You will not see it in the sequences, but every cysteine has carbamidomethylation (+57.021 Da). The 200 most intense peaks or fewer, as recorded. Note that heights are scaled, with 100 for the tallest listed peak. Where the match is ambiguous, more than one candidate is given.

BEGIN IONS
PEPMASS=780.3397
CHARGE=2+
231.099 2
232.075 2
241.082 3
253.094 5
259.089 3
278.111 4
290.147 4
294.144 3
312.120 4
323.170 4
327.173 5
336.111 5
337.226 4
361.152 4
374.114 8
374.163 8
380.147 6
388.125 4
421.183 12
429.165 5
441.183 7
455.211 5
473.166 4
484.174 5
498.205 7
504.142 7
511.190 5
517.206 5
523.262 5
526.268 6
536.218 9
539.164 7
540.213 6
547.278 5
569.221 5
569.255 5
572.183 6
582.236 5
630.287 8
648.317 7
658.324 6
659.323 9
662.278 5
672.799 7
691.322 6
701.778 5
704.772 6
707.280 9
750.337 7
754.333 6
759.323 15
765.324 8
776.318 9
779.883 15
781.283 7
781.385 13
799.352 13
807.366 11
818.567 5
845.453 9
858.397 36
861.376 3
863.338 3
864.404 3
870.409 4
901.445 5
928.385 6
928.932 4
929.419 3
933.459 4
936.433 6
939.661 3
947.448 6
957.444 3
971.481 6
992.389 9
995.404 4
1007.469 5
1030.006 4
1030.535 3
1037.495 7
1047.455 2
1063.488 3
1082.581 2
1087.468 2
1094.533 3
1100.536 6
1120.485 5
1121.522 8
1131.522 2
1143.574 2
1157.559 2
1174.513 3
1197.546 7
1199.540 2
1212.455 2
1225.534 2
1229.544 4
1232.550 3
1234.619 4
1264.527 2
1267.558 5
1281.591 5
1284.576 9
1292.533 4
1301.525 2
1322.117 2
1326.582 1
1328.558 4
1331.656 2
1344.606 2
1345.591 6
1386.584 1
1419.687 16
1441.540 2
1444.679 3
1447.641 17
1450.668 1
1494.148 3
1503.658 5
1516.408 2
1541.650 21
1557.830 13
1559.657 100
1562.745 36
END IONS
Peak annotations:
858.397 y6
759.323 y5
421.183 y6-NH3^2
707.280 b11^2
630.287 y4
672.799 y10^2
572.183 b5-NH3
1100.536 y8
971.481 y7
1229.544 y9
1344.606 y10
1326.582 y10-H2O
Peptide: NTDEEIVECWHK
Match probability: 90%
PTMs: only the fixed ones | Elemental formula: C66H98N18O24S | Theoretical neutral mass: 1558.6722 Da | Error: -4.7 ppm | Intensity explained: 13% | Neutral mass: 1558.665 Da

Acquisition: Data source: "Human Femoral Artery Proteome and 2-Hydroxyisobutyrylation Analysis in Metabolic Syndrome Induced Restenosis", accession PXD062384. The origin of the sample is Homo sapiens. Enzyme: trypsin. Instrument used: timsTOF Pro. Note that fragments of known charge are reported as if singly charged.